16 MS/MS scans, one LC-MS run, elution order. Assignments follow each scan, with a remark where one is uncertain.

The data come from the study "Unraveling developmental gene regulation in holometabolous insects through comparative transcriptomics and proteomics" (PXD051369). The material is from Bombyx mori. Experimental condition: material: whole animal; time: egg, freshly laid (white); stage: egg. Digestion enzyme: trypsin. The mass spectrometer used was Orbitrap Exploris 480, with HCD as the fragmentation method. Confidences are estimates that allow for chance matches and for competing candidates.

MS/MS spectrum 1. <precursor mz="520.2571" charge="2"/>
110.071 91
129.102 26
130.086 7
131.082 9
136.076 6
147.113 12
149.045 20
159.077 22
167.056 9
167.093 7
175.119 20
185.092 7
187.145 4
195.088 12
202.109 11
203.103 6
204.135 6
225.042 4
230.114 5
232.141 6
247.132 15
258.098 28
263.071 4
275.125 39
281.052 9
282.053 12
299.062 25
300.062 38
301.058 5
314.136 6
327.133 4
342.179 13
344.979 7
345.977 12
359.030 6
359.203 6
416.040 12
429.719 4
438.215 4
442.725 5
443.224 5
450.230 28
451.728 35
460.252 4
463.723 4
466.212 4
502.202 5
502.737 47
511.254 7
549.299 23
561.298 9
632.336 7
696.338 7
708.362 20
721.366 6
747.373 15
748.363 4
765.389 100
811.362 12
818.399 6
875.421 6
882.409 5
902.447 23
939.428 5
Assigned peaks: 175.12 [y(1) +R] | 359.20 [y(3) +PS] | 460.25 [y(4) +T] | 561.30 [y(5) +T] | 708.36 [y(6) +F] | 765.39 [y(7) +G] | 902.45 [y(8) +H] | 451.73 [y(8)^2+] | 275.13 [b(2) +HH] | 342.18 [y(3)-17] | 443.22 [y(4)-17] | 747.37 [y(7)-18] | 748.36 [y(7)-17] | 442.73 [y(8)-18^2+] | 314.14 [b(3)-18] | 247.13 [a(2)] | 511.25 [parent-18^2+] | 167.09 [int HG-28] | 185.09 [int PS] | 195.09 [int HG] | 203.10 [int TT] | 110.07 [imm(H)]
Rank 1: HHGFTTPSR (almost certain)

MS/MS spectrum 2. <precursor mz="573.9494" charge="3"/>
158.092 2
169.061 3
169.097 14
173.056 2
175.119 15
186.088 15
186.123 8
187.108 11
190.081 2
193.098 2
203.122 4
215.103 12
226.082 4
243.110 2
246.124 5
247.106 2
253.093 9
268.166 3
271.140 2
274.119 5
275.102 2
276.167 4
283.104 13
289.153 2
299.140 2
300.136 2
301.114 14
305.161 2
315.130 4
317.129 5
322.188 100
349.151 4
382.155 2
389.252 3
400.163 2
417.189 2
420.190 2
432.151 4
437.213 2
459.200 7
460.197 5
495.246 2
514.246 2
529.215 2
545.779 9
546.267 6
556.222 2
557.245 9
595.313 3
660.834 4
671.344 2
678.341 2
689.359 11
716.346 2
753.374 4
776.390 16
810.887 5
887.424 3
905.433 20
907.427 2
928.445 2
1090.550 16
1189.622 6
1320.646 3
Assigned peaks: 175.12 [y(1) +R] | 276.17 [y(2) +T] | 389.25 [y(3) +I] | 1090.55 [y(9)] | 545.78 [y(9)^2+] | 1189.62 [y(10) +V] | 595.31 [y(10)^2+] | 660.83 [y(11)^2+ +M] | 753.37 [y(13)^2+ +GQ] | 810.89 [y(14)^2+ +D] | 215.10 [b(2) +VD] | 158.09 [y(1)-17] | 186.12 [y(3)-18^2+] | 671.34 [y(6)-17] | 887.42 [y(8)-17] | 716.35 [y(12)-17^2+] | 187.11 [a(2)] | 301.11 [int DGQ] | 317.13 [int GQM]
Rank 1: VDGQMVK(cm)ESNGQITR (more likely than not)

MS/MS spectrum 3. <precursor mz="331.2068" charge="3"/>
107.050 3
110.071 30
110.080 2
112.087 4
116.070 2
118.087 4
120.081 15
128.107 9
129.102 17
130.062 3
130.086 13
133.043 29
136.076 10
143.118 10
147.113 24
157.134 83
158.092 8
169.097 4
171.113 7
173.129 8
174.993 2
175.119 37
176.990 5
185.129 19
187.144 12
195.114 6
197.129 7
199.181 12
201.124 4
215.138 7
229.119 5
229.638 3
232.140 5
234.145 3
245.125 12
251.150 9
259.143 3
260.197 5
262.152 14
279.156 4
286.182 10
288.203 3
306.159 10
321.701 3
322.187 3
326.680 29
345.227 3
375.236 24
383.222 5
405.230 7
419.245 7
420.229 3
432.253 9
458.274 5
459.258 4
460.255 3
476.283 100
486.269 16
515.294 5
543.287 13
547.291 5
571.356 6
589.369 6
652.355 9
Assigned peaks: 175.12 [y(1) +R] | 375.24 [y(3) +VT] | 432.25 [y(4) +G] | 515.29 [y(5) +T(-h2o)] | 652.36 [y(6) +H] | 326.68 [y(6)^2+] | 383.22 [y(7)^2+ +I] | 158.09 [y(1)-17] | 259.14 [y(2)-17] | 199.18 [a(2)] | 110.07 [imm(H)] | 112.09 [imm(R-17)]
Rank 1: LLIHT(-h2o)GVTR (highly likely)

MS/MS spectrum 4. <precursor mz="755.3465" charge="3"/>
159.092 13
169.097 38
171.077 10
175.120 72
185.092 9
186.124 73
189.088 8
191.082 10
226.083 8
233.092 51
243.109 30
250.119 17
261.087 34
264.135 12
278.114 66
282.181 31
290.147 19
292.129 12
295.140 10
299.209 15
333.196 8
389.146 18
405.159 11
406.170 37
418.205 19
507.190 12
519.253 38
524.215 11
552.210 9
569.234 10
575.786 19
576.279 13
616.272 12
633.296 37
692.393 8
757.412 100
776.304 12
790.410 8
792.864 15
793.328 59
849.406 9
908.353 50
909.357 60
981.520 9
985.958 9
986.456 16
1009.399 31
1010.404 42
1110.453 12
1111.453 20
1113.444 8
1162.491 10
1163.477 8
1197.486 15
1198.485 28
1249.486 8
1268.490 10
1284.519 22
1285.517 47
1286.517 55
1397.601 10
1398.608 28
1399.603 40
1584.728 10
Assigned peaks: no assignments
Rank 1: unidentified

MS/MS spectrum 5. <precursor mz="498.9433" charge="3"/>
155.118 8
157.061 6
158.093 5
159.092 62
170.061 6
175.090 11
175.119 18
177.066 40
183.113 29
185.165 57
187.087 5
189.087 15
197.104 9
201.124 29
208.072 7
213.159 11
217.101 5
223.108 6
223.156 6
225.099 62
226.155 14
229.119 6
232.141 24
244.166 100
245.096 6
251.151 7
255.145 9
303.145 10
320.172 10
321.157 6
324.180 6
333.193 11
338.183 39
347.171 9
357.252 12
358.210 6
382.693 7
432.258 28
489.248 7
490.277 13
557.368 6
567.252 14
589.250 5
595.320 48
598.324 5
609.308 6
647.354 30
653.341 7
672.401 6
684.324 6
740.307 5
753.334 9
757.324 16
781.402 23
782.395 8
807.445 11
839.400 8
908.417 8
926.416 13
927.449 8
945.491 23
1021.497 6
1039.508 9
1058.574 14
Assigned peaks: 244.17 [y(2) +PK] | 357.25 [y(3) +L] | 557.37 [y(5) +SL] | 672.40 [y(6) +D] | 945.49 [y(9) +GSE] | 1058.57 [y(10) +I] | 598.32 [y(11)^2+ +H] | 213.16 [b(2) +VI] | 226.16 [y(2)-18] | 185.17 [a(2)] | 320.17 [int ISH-18] | 338.18 [int ISH]
Rank 1: VISHIGSEDSLLPK (almost certain)

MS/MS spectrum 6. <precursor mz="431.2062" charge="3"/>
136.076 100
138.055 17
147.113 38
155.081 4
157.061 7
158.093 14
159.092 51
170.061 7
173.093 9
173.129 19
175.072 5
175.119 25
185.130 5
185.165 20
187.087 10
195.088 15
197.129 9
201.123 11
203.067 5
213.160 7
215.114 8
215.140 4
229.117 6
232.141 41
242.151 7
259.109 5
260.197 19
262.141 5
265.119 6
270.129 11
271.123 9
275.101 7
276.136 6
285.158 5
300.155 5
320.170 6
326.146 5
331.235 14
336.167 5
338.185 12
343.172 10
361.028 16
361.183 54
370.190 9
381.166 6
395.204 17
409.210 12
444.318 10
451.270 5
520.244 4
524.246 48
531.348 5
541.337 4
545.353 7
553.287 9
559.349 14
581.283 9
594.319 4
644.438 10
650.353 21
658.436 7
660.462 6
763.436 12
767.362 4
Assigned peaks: 175.12 [y(1) +R] | 232.14 [y(2) +G] | 361.18 [y(3) +E] | 524.25 [y(4) +Y] | 201.12 [b(2) +SL] | 338.19 [b(3) +H] | 395.20 [b(4) +G] | 581.28 [b(5) +W] | 767.36 [b(6) +W] | 158.09 [y(1)-17] | 215.11 [y(2)-17] | 343.17 [y(3)-18] | 320.17 [b(3)-18] | 173.13 [a(2)] | 553.29 [a(5)] | 195.09 [int HG] | 381.17 [int HGW] | 136.08 [imm(Y)] | 159.09 [imm(W)]
Rank 1: SLHGWWYEGR at M+1 (almost certain)

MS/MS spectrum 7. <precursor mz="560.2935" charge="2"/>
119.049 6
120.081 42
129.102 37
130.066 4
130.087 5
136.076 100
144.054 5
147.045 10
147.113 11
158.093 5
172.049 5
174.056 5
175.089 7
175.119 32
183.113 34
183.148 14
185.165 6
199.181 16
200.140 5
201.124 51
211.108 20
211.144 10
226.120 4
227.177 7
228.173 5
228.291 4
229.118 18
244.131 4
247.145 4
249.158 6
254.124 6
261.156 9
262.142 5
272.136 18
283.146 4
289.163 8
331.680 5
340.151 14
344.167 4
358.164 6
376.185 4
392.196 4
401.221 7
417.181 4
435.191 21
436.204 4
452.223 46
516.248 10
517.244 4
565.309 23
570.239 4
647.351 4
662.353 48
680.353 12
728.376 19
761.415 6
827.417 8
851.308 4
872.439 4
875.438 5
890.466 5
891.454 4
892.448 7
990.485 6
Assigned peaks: 175.12 [y(1) +R] | 680.35 [y(5)] | 827.42 [y(6) +F] | 990.49 [y(7) +Y] | 158.09 [y(1)-17] | 392.20 [int FPF] | 120.08 [imm(F)] | 136.08 [imm(Y)]
Rank 1: KYFPFNFR at M+1 (more likely than not)

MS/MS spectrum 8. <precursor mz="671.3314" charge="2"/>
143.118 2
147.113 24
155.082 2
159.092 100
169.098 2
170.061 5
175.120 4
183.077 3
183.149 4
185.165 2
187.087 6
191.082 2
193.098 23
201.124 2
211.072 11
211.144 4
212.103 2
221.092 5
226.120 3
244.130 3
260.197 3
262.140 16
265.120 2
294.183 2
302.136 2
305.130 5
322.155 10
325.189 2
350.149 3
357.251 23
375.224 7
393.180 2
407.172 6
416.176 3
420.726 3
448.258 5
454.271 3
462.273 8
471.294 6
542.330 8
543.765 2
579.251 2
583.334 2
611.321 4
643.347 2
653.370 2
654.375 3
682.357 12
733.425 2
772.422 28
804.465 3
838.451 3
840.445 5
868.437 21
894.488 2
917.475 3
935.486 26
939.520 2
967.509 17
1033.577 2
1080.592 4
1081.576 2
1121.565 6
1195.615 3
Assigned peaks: 147.11 [y(1) +K] | 260.20 [y(2) +L] | 357.25 [y(3) +P] | 471.29 [y(4) +N] | 542.33 [y(5) +A] | 772.42 [y(7) +TE] | 935.49 [y(8) +Y] | 1121.57 [y(9) +W] | 221.09 [b(2) +GY] | 407.17 [b(3) +W] | 454.27 [y(4)-17] | 653.37 [y(6)-18] | 917.48 [y(8)-18] | 193.10 [a(2)] | 183.15 [int PL-28] | 211.14 [int PL] | 212.10 [int NP] | 265.12 [int YT] | 302.14 [int TEA] | 322.16 [int YW-28] | 325.19 [int NPL] | 350.15 [int YW] | 416.18 [int TEAN] | 159.09 [imm(W)]
Rank 1: GYWYTEANPLK (almost certain)

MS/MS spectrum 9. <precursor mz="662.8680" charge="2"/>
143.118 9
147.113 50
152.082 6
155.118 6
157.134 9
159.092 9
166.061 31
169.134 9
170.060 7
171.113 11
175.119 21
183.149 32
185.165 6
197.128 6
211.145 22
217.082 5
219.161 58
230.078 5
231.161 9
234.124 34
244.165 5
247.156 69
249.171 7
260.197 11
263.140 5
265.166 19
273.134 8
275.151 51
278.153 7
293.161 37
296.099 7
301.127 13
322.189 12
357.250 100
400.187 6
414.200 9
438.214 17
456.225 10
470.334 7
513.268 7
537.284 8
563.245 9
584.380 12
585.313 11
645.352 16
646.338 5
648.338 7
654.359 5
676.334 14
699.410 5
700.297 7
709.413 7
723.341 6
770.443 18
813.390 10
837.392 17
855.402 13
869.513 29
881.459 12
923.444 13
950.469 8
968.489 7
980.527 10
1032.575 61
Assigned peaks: 147.11 [y(1) +K] | 260.20 [y(2) +I] | 357.25 [y(3) +P] | 470.33 [y(4) +I] | 584.38 [y(5) +N] | 699.41 [y(6) +D] | 770.44 [y(7) +A] | 869.51 [y(8) +V] | 1032.58 [y(9) +Y] | 293.16 [b(2) +(ac)-IH] | 456.23 [b(3) +Y] | 855.40 [b(7)] | 968.49 [b(8) +I] | 275.15 [b(2)-18] | 438.21 [b(3)-18] | 537.28 [b(4)-18] | 723.34 [b(6)-18] | 837.39 [b(7)-18] | 950.47 [b(8)-18] | 265.17 [a(2)] | 654.36 [parent-17^2+] | 143.12 [int VA-28] | 171.11 [int VA] | 183.15 [int IP-28] | 211.15 [int IP] | 230.08 [int DN] | 263.14 [int YV] | 273.13 [int HY-28] | 301.13 [int HY] | 414.20 [int ADNI]
Rank 1: (ac)-IHYVADNIPIK (more likely than not)

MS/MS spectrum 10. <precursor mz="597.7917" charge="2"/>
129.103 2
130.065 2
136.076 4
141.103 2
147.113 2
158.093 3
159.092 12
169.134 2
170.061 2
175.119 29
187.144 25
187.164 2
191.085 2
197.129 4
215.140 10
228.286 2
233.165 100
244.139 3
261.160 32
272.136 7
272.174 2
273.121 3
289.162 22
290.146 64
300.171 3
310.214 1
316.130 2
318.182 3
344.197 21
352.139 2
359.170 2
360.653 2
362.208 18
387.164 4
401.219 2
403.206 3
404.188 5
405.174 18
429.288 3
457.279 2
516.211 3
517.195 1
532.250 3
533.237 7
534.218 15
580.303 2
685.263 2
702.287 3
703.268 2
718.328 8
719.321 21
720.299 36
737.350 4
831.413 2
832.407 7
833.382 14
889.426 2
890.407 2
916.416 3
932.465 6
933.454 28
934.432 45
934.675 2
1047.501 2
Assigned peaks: 175.12 [y(1) +R] | 290.15 [y(2) +N(deam)] | 405.17 [y(3) +D] | 534.22 [y(4) +E] | 720.30 [y(5) +W] | 360.65 [y(5)^2+] | 833.38 [y(6) +L] | 934.43 [y(7) +T] | 261.16 [b(2) +FI] | 362.21 [b(3) +T] | 158.09 [y(1)-17] | 272.14 [y(2)-18] | 273.12 [y(2)-17] | 387.16 [y(3)-18] | 516.21 [y(4)-18] | 517.20 [y(4)-17] | 702.29 [y(5)-18] | 703.27 [y(5)-17] | 352.14 [y(5)-17^2+] | 916.42 [y(7)-18] | 344.20 [b(3)-18] | 457.28 [b(4)-18] | 233.17 [a(2)] | 187.14 [int IT-28] | 197.13 [int IT-18] | 215.14 [int IT] | 300.17 [int LW] | 316.13 [int WE] | 401.22 [int TLW] | 159.09 [imm(W)]
Rank 1: FITLWEDN(deam)R (almost certain)

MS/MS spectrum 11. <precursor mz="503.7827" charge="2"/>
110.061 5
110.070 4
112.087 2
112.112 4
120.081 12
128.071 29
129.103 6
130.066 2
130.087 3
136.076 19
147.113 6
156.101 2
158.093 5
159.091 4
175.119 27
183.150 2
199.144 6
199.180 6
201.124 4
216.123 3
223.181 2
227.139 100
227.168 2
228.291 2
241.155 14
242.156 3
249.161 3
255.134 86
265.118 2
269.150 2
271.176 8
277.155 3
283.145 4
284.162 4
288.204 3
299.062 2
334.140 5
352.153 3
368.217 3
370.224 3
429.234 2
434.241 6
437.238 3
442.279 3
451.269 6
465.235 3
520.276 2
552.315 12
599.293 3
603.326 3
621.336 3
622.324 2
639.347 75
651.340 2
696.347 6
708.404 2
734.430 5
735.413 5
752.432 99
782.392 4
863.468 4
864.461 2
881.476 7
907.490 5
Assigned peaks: 175.12 [y(1) +R] | 288.20 [y(2) +L] | 451.27 [y(3) +Y] | 552.32 [y(4) +T] | 639.35 [y(5) +S] | 752.43 [y(6) +I] | 881.48 [y(7) +E] | 255.13 [b(2) +(+26)-VE] | 368.22 [b(3) +I] | 158.09 [y(1)-17] | 271.18 [y(2)-17] | 434.24 [y(3)-17] | 621.34 [y(5)-18] | 622.32 [y(5)-17] | 863.47 [y(7)-18] | 437.24 [b(4)-18] | 227.14 [a(2)] | 201.12 [int IS] | 249.16 [int YL-28] | 265.12 [int TY] | 277.16 [int YL] | 334.14 [int STY-18] | 352.15 [int STY] | 465.24 [int ISTY] | 112.09 [imm(R-17)] | 136.08 [imm(Y)]
Rank 1: (+26)-VEISTYLR (highly likely)

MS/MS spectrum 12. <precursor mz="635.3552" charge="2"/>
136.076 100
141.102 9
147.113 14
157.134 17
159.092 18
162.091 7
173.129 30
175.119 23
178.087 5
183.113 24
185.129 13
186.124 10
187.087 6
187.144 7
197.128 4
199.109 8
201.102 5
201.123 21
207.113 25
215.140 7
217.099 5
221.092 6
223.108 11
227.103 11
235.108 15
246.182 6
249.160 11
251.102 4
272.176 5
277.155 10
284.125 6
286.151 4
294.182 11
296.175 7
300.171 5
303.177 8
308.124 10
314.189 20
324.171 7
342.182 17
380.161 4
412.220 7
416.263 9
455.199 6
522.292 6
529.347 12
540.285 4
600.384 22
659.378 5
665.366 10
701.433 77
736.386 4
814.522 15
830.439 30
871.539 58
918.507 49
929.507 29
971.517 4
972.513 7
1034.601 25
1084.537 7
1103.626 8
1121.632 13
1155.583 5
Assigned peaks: 175.12 [y(1) +R] | 303.18 [y(2) +Q] | 416.26 [y(3) +I] | 529.35 [y(4) +L] | 600.38 [y(5) +A] | 701.43 [y(6) +T] | 814.52 [y(7) +I] | 871.54 [y(8) +G] | 1034.60 [y(9) +Y] | 1121.63 [y(10) +S] | 235.11 [b(2) +FS] | 455.20 [b(4) +YG] | 286.15 [y(2)-17] | 1103.63 [y(10)-18] | 217.10 [b(2)-18] | 380.16 [b(3)-18] | 207.11 [a(2)] | 157.13 [int AL-28] | 185.13 [int AL] | 187.14 [int IT-28] | 197.13 [int IT-18] | 215.14 [int IT] | 221.09 [int YG] | 223.11 [int SY-28] | 251.10 [int SY] | 308.12 [int SYG] | 136.08 [imm(Y)]
Rank 1: FSYGITALIQR at M+1 (almost certain)

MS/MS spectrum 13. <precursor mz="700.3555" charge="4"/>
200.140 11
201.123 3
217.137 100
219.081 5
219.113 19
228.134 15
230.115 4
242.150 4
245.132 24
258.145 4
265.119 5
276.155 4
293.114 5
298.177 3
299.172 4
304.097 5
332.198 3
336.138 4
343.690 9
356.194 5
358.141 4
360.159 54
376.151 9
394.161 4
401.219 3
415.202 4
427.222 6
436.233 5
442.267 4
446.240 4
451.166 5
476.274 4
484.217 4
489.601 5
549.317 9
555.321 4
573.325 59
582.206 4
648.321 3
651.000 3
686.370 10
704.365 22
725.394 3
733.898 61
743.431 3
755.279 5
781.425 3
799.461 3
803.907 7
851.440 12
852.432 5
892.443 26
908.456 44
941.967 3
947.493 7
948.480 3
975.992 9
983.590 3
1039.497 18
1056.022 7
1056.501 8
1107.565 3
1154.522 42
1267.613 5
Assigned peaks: 436.23 [y(3) +NFR] | 549.32 [y(4) +L] | 686.37 [y(5) +H] | 343.69 [y(5)^2+] | 799.46 [y(6) +L] | 983.59 [y(8) +IA] | 733.90 [y(12)^2+] | 489.60 [y(12)^3+] | 947.49 [y(16)^2+] | 975.99 [y(17)^2+ +G] | 651.00 [y(17)^3+] | 1056.02 [y(18)^2+ +C(cam)] | 219.11 [b(2) +FA] | 332.20 [b(3) +I] | 446.24 [b(4) +N] | 1056.50 [b(19)^2+] | 725.39 [y(12)-17^2+] | 299.17 [int AIN] | 356.19 [int NLQ] | 484.22 [int DPRD]
Rank 1: FAINLQC(cam)GPNTDPRDDIALHLNFR at M+1 (almost certain)

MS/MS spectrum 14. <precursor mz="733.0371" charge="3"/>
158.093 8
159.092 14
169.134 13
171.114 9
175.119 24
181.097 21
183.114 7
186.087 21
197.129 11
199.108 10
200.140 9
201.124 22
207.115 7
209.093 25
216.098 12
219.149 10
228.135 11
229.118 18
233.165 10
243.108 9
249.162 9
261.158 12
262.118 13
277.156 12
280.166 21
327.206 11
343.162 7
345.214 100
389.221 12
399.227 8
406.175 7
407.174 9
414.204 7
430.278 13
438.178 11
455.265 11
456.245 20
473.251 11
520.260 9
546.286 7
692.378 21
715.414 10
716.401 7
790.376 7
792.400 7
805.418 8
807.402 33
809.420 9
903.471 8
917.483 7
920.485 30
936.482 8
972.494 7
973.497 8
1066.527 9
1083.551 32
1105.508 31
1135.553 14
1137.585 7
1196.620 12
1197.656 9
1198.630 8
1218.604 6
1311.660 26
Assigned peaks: 175.12 [y(1) +R] | 546.29 [y(4) +HSF] | 1105.51 [y(9)] | 1218.60 [y(10) +L] | 171.11 [b(2) +IG] | 399.23 [b(4) +LD] | 158.09 [y(1)-17] | 790.38 [y(13)-17^2+]
Rank 1: IGLDISYSQLPDFAEHSFR at M+2 (more likely than not)

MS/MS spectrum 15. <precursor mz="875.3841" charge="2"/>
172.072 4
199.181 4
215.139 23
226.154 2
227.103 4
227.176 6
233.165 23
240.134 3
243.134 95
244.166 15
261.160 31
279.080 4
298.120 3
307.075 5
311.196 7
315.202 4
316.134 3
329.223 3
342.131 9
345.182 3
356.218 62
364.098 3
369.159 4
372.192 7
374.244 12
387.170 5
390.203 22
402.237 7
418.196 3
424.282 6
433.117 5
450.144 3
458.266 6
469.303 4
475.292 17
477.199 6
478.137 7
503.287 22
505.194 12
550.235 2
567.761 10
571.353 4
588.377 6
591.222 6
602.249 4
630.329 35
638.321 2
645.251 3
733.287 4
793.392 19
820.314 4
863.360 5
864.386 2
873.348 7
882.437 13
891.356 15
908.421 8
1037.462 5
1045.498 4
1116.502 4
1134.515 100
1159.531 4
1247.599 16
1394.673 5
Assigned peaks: 638.32 [y(5)] | 882.44 [y(7) +PF] | 1045.50 [y(8) +Y] | 1159.53 [y(9) +N] | 307.08 [b(2) +C(pyrocam)Y] | 364.10 [b(3) +G] | 478.14 [b(4) +N] | 591.22 [b(5) +I] | 279.08 [a(2)] | 450.14 [a(4)]
Rank 1: C(pyrocam)YGNINYPFTDQFK (about even)

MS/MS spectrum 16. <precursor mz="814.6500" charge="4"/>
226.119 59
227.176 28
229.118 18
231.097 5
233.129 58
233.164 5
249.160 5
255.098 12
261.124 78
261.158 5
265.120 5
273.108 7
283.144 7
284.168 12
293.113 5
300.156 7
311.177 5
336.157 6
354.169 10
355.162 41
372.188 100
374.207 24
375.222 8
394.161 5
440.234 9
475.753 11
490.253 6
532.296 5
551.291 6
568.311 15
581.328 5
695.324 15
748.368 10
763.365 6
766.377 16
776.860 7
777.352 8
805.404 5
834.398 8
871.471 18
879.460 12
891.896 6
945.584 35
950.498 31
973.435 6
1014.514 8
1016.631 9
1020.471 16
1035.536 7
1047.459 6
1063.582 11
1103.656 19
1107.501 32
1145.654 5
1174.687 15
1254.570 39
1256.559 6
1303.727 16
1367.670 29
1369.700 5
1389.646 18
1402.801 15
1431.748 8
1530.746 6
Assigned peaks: 1389.65 [y(11)] | 776.86 [y(12)^2+ +Y] | 891.90 [y(14)^2+ +TE] | 973.44 [y(15)^2+ +Y] | 766.38 [b(7)] | 879.46 [b(8) +L] | 440.23 [b(8)^2+] | 950.50 [b(9) +A] | 475.75 [b(9)^2+] | 1063.58 [b(10) +L] | 532.30 [b(10)^2+] | 748.37 [b(7)-18]
Rank 1: EHLDLSALALVFYTEYPEEHEQNEIHK at M+1 (highly likely)